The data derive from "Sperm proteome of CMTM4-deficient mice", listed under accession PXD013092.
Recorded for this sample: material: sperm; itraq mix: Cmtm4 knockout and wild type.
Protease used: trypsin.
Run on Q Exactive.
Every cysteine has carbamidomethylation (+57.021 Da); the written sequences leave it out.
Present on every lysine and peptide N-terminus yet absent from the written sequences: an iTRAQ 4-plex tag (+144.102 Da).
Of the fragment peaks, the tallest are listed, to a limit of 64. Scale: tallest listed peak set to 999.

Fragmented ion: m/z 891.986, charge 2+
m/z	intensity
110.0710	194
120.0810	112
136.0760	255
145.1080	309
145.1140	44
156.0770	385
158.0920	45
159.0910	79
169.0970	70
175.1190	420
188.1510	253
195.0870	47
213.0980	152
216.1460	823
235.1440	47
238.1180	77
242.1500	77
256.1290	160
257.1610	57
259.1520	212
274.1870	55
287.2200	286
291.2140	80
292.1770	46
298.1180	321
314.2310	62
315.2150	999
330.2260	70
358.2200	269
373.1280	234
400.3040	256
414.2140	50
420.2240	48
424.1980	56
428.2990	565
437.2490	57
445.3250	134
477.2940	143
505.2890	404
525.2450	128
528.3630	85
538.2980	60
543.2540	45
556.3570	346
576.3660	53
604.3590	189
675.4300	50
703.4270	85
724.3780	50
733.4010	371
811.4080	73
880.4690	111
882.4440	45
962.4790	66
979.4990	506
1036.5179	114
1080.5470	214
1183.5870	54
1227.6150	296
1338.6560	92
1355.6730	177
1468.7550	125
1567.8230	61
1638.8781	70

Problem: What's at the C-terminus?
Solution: Arginine, symbol R.

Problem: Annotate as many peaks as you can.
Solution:
mz,ion
120.0810,immonium F
136.0760,immonium Y
145.1080,intact tag
158.0920,y1-NH3
159.0910,immonium W
169.0970,PA internal
175.1190,y1
188.1510,a1
216.1460,b1
238.1180,PAS-H2O internal
242.1500,LQ internal
256.1290,PAS internal
257.1610,y2-NH3
274.1870,y2
287.2200,a2
315.2150,b2
400.3040,a3
420.2240,y3-NH3
428.2990,b3
437.2490,y3
528.3630,a4
538.2980,y4
543.2540,PASWT internal
556.3570,b4
675.4300,a5
703.4270,b5
724.3780,y5
811.4080,y6
882.4440,y7
962.4790,y8-NH3
979.4990,y8
1080.5470,y9
1227.6150,y10
1338.6560,y11-NH3
1355.6730,y11
1468.7550,y12
1567.8230,y13

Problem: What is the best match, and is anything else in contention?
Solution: AVLQFTPASWTYVR (prob. 0.99)

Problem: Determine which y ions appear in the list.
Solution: y1, y2, y3, y4, y5, y6, y7, y8, y9, y10, y11, y12 and y13.

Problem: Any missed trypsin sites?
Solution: Zero.

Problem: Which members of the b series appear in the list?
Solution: b1, b2, b3, b4 and b5.